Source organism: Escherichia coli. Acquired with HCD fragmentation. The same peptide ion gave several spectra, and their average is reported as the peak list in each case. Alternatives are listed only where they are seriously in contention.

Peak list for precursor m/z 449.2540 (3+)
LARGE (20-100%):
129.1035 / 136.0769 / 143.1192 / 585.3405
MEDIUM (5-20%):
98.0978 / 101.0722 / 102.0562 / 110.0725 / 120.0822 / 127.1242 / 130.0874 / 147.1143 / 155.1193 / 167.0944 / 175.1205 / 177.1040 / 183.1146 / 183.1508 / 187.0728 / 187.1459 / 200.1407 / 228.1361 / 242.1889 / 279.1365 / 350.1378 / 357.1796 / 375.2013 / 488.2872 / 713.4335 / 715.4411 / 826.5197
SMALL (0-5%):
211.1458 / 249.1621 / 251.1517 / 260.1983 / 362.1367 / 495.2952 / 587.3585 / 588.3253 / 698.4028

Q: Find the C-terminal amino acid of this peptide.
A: R, that is, arginine.

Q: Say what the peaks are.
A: imm E 102.06 | imm Y 136.08 | a1 143.12 | y1 175.12 | int. PL-CO 183.15 | int. GE 187.07 | a2 200.14 | int. PL 211.15 | b2 228.14 | int. LK 242.19 | int. GEY 350.14 | b3 357.18 | y3 375.20 | y4 488.29 | y8 2+ 495.30 | y5 585.34 | y10 2+ 588.33 | y6 713.43 | y7 826.52

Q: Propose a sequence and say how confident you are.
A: [+57.0215]-LGEYLKPLAER (98%)

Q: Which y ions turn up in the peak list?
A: y1, y3, y4, y5, y6, y7, y8 and y10.